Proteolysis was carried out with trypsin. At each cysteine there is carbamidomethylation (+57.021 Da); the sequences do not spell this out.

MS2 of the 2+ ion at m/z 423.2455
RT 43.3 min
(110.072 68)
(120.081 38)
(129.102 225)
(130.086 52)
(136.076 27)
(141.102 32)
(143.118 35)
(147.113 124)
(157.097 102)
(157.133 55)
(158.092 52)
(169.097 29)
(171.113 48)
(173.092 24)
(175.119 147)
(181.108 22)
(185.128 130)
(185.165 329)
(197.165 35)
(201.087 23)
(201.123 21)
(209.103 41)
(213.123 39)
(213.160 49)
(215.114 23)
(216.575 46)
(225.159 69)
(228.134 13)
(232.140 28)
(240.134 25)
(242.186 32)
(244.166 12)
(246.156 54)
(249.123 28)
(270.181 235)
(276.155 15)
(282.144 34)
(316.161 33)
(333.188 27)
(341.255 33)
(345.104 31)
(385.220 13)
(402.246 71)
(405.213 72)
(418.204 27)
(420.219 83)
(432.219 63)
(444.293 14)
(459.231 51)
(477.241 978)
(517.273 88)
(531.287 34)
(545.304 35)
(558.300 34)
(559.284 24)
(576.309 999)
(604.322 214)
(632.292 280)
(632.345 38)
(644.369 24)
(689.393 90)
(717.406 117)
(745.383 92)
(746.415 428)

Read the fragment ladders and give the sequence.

The precursor sits at m/z 423.2455 with charge 2+, so the neutral mass is 844.476 Da.

y series (read from the C-terminus; start 19.018, water plus a proton):
y1 175.119: +156.101 = R
y2 232.140: +57.021 = G
y3 333.188: +101.048 = T
y4 420.219: +87.031 = S
y5 477.241: +57.022 = G
y6 576.309: +99.068 = V
y7 689.393: +113.084 = L/I
y8 746.415: +57.022 = G
Beyond the last y ion, up to the whole peptide (MH+): 99.07 = V

b series | from N-terminus | start H+ (1.007):
b ion 157.097: +156.090 = a gap (could be R, or G + V, in either order)
b ion 270.181: +113.084 = L/I

VGIVGSTGR is the matched peptide, and its calculated mass is 844.477 Da. These steps cannot tell L from I.

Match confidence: 99%
Ion assignments: 576.31 (y6), 477.24 (y5), 746.42 (y8), 185.17 (int. IV-CO), 270.18 (b3), 129.10 (a2), 175.12 (y1), 157.10 (b2), 689.39 (y7), 420.22 (y4), 158.09 (y1-NH3), 459.23 (y5-H2O), 213.16 (int. IV), 171.11 (int. GI), 143.12 (int. GI-CO), 558.30 (y6-H2O), 316.16 (y3-NH3), 242.19 (a3), 232.14 (y2), 333.19 (y3), 559.28 (y6-NH3), 215.11 (y2-NH3)